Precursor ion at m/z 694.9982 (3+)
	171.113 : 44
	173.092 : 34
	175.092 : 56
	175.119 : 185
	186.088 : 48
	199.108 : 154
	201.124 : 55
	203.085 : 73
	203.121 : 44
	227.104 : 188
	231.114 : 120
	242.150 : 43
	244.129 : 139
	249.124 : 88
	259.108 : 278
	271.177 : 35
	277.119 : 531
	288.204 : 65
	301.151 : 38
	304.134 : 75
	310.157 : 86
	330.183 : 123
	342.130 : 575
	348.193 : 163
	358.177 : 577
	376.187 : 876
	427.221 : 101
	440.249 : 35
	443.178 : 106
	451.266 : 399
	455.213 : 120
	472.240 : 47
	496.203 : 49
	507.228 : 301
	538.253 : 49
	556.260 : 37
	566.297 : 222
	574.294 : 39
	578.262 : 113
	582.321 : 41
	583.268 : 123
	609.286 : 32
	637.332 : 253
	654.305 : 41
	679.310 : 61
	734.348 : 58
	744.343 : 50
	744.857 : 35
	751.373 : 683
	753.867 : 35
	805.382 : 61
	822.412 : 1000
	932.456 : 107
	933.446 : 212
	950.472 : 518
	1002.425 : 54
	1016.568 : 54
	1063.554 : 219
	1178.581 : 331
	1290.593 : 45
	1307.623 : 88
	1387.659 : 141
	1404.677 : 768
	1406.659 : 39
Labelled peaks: 175.119 is y1, 288.204 is y2, 451.266 is y3, 566.297 is y4, 637.332 is y5, 751.373 is y6, 822.412 is y7, 950.472 is y8, 1063.554 is y9, 1178.581 is y10, 1307.623 is y11, 1404.677 is y12, 277.119 is b2, 376.187 is b3, 507.228 is b4, 578.262 is b5, 679.310 is b6, 271.177 is y2-17, 734.348 is y6-17, 805.382 is y7-17, 932.456 is y8-18, 933.446 is y8-17, 1290.593 is y11-17, 1387.659 is y12-17, 744.857 is y13-17(2+), 259.108 is b2-18, 358.177 is b3-18, 1002.425 is b9-18, 249.124 is a2, 348.193 is a3, 171.113 is int. TP-28, 173.092 is int. AT, 175.092 is int. MA-28, 186.088 is int. AN, 199.108 is int. TP, 201.124 is int. TV, 203.085 is int. MA, 203.121 is int. VM-28, 227.104 is int. PE, 231.114 is int. VM, 242.150 is int. LQ, 304.134 is int. MAT, 342.130 is int. PED, 443.178 is int. TPED, 455.213 is int. PEDL
Possible sequences:
#1 (fo)-FTVMATPEDLQANADYIR | likely, 80%
#2 FT(fo)VMATPEDLQANADYIR | long shot, 10%
The site of the modification is ambiguous.
From protein: Biotin carboxylase (SMACR_09567, A0A8S8ZG96) | Residues: 87-104 | Taxon: Sordaria macrospora | Neutral mass: 2081.973 Da

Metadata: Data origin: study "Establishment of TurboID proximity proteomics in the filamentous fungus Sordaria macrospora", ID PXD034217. Sample origin: Sordaria macrospora. Sample conditions: material: mycelium; medium: Sordaria Westergaard's medium with 50 nM biotin and 40 mg/L arginine; time: 4 days growth; treatment: biotin boost 10 µM, 30 min; extract: biotin affinity purification (Strep-Tactin). The protease used was trypsin. The peptides were measured on Q Exactive HF. Fragment m/z values are singly charged equivalents where a charge could be assigned, and as recorded otherwise.